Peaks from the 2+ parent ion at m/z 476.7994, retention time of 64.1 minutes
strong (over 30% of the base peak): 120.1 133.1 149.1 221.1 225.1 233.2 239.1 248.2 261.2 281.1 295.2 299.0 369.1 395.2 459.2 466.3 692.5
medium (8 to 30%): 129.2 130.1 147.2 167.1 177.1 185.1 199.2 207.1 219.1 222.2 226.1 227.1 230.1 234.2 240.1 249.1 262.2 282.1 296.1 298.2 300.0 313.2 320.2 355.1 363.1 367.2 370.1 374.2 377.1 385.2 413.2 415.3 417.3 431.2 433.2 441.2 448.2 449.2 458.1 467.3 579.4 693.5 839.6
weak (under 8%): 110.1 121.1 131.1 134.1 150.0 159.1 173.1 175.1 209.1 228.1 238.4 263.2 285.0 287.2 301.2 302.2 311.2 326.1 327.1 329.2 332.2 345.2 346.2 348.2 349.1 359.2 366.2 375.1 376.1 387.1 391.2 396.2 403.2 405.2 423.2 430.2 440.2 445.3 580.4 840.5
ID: LFLIAFTK
Estimated confidence: 0.99
PTMs: none
Molecular formula: C49H77N9O10
Calculated monoisotopic mass: 951.5793 Da
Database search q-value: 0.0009
Observed mass: 951.584 Da
Order not fixed by the main ion series: none
Fragment ions:
* 147.2 = y1
* 248.2 = y2
* 395.2 = y3
* 466.3 = y4
* 579.4 = y5
* 692.5 = y6
* 839.6 = y7
* 261.2 = b2
* 374.2 = b3
* 129.2 = y1-H2O
* 230.1 = y2-H2O
* 233.2 = a2
* 120.1 = imm. F
* 396.2 = y3 M+1
* 467.3 = y4 M+1
* 580.4 = y5 M+1
* 693.5 = y6 M+1
* 840.5 = y7 M+1

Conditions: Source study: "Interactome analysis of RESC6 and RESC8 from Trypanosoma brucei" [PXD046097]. Taxonomy: Trypanosoma brucei. The sample: strain: procyclic form 29-13; material: mitochondrial extract; extract: streptavidin pulldown of biotinylated proteins; genotype: RESC6-TurboID, RESC14 RNAi. The peptides result from digestion with trypsin. For these measurements the instrument was Orbitrap Fusion Lumos and fragmentation was done by HCD. Low-resolution MS/MS; allow 0.5 m/z on fragment masses.